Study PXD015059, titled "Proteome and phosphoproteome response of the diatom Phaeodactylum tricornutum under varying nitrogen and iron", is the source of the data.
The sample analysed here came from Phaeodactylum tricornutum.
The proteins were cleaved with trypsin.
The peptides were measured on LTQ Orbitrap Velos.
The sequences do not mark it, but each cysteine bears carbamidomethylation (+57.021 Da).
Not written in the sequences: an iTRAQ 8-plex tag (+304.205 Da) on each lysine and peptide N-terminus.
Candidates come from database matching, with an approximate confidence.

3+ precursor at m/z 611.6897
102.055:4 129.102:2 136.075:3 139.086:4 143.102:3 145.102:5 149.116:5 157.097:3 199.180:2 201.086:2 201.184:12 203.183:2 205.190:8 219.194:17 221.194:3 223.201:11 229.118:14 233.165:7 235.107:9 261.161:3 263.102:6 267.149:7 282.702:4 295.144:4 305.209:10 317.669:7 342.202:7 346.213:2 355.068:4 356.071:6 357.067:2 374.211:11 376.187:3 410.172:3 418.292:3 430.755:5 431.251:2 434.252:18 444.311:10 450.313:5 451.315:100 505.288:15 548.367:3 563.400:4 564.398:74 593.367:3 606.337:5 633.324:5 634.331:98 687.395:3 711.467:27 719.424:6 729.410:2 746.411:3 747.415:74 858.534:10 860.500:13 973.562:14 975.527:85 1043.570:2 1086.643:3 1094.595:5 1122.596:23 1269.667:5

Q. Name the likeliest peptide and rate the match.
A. EAEIIDFFLK (0.99)

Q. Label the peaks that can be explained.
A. 451.32 -> y1, 564.40 -> y2, 282.70 -> y2(2+), 711.47 -> y3, 858.53 -> y4, 973.56 -> y5, 1086.64 -> y6, 434.25 -> b1, 505.29 -> b2, 634.33 -> b3, 747.42 -> b4, 860.50 -> b5, 975.53 -> b6, 1122.60 -> b7, 1269.67 -> b8, 729.41 -> b4-18, 606.34 -> a3, 719.42 -> a4, 1094.60 -> a7, 201.09 -> int(AE), 229.12 -> int(ID), 235.11 -> int(DF-28), 263.10 -> int(DF), 267.15 -> int(FF-28), 295.14 -> int(FF), 342.20 -> int(IID), 376.19 -> int(IDF), 410.17 -> int(DFF), 102.06 -> immonium E, 305.21 -> whole tag

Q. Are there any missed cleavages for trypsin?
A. No missed sites.

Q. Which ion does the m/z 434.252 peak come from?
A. Assignment for m/z 434.252: b1, i.e. the first residue (E), charge 1+.

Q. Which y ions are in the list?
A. y1, y2, y3, y4, y5 and y6.

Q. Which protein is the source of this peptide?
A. Small ribosomal subunit protein uS5 (PTTT1_LOCUS50395, A0A8J9TYP1), residues 75 to 84.